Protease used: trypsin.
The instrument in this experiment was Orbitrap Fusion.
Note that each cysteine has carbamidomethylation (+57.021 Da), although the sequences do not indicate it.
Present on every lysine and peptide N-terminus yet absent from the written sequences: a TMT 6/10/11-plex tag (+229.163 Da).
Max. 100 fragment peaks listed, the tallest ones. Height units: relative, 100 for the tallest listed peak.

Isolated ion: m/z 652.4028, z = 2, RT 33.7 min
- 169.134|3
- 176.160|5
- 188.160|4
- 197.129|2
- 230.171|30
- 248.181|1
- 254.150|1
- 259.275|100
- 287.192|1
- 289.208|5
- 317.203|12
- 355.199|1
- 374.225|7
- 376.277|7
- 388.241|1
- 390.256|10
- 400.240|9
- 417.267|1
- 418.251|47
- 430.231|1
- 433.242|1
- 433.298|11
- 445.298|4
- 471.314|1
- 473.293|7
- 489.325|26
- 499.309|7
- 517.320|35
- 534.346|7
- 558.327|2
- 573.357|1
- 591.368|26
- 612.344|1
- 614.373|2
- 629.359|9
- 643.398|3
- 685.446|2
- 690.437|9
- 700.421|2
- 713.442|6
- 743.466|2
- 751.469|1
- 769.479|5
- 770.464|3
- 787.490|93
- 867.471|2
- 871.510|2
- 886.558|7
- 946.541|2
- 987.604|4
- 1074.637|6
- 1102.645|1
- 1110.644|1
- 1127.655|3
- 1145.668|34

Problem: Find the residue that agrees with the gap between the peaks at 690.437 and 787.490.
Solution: Peak-to-peak difference 97.053; matches proline (P), residue mass 97.053.

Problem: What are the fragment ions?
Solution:
  169.134 internal VP-CO
  197.129 internal VP
  230.171 intact tag
  254.150 internal PVG
  289.208 a1
  317.203 b1
  355.199 internal PVGT
  376.277 y1
  390.256 a2
  400.240 b2-H2O
  418.251 b2
  433.298 y2
  489.325 a3
  499.309 b3-H2O
  517.320 b3
  534.346 y3
  573.357 y4-H2O
  591.368 y4
  614.373 b4
  643.398 p-H2O(2+)
  685.446 a5
  690.437 y5
  713.442 b5
  769.479 y6-H2O
  770.464 b6
  787.490 y6
  871.510 b7
  886.558 y7
  987.604 y8

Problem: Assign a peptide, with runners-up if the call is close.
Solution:
1. STVPVGTGK (99%)

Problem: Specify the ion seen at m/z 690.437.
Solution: m/z 690.437 = y5; the last 5 residues (VGTGK), charge 1+.